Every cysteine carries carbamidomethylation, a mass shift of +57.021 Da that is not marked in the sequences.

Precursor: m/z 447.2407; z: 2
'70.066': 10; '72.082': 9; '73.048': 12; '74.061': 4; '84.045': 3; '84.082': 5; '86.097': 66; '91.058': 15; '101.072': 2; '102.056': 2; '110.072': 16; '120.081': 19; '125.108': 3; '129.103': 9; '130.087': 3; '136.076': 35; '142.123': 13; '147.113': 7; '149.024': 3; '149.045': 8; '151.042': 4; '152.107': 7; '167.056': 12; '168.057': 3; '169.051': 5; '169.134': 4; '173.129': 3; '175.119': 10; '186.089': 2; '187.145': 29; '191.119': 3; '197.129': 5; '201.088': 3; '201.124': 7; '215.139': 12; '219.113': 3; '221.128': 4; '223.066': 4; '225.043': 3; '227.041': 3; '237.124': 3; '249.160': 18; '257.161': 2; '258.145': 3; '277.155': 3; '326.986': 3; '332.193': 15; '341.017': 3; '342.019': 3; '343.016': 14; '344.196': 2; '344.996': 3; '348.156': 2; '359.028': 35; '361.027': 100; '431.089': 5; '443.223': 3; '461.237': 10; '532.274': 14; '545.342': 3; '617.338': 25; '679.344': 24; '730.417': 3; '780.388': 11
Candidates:
  LTFAEGQK | 99%
Mods: none | Precursor mass error: +1.6 ppm | Share of listed intensity explained: 38% | Cleavages seen: 6 of 7 | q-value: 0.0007 | Neutral mass: 892.467 Da | Stretches of unproven order: G6-Q7
Ion assignments: 86.097 is L/I immonium, 187.145 is a2, 679.344 is y6, 120.081 is F immonium, 332.193 is y3, 532.274 is y5, 215.139 is b2, 780.388 is y7, 461.237 is y4, 129.103 is y1-H2O, 147.113 is y1, 84.082 is K-NH3 immonium, 197.129 is b2-H2O, 74.061 is T immonium, 443.223 is y4-H2O, 130.087 is y1-NH3, 84.045 is E-H2O immonium, 258.145 is y2-NH3, 101.072 is Q immonium, 102.056 is E immonium, 344.196 is b3-H2O, 257.161 is y2-H2O, 348.156 is FAE internal

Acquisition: Sample: Sordaria macrospora. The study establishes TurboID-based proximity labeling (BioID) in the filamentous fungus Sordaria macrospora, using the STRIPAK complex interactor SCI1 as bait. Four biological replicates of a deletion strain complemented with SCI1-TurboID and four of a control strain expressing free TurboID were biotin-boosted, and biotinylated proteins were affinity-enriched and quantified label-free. Recorded for this sample: material: mycelium; medium: Sordaria Westergaard's medium with 50 nM biotin and 40 mg/L arginine; time: 4 days growth; treatment: biotin boost 10 µM, 30 min; extract: biotin affinity purification (Strep-Tactin). The proteins were cleaved with trypsin. Data acquired on Q Exactive HF. Charge deconvolution was applied to those fragments whose charge was readable.